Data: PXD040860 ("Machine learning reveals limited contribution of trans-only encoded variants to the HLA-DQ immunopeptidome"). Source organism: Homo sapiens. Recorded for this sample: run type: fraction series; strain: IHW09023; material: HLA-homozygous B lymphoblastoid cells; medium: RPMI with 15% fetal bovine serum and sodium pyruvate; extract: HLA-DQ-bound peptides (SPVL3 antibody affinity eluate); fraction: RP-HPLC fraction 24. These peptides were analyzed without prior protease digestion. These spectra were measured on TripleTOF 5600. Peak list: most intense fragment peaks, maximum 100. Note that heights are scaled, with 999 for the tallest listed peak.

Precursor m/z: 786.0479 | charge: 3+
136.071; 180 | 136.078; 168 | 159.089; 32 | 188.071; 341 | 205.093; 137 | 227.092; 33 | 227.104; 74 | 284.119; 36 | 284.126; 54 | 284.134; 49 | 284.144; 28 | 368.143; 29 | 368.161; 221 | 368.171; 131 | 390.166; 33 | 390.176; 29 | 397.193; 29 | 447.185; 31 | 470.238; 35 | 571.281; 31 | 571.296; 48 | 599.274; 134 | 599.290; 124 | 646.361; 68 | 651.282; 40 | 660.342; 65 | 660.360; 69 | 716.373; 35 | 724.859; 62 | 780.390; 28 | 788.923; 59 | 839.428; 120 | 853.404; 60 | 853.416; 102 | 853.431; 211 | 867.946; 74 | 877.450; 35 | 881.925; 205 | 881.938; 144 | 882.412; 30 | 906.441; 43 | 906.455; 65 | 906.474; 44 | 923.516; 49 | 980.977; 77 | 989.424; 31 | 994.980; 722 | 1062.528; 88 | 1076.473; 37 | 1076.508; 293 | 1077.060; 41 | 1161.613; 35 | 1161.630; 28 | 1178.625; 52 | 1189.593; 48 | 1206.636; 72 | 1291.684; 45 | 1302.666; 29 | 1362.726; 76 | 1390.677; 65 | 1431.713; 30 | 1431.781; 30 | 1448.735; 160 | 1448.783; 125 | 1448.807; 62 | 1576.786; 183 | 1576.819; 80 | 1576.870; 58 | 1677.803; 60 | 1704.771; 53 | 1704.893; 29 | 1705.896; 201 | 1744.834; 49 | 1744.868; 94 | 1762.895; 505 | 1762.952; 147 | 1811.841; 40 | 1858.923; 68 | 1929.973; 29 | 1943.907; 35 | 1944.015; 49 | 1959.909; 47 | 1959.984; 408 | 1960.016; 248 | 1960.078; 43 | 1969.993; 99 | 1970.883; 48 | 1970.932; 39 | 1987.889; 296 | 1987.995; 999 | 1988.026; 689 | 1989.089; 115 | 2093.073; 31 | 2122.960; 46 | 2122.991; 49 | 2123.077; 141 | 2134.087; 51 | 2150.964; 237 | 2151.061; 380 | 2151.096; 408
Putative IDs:
1. SPREEPRAPWIEQEGPEYW - confident
Calculated mass: 2355.0920 Da; Mass error: +12.7 ppm; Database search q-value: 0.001
Fragment annotation:
205.093: y1
368.161: y2
651.282: y5
470.238: b4
599.274: b5
1206.636: b10
660.342: b11++
1448.735: b12
724.859: b12++
1576.786: b13
788.923: b13++
853.416: b14++
1762.895: b15
881.925: b15++
994.980: b17++
1076.508: b18++
227.104: b4-NH3++
906.441: b8-NH3
1189.593: b10-NH3
1302.666: b11-NH3
1431.713: b12-NH3
716.373: b12-NH3++
1744.834: b15-H2O
1970.932: b17-H2O
571.281: a5
780.390: parent-NH3+++
284.126: int(EGP)
390.166: int(PEY)
447.185: int(GPEY)
136.078: imm Y
159.089: imm W
882.412: b15++ M+1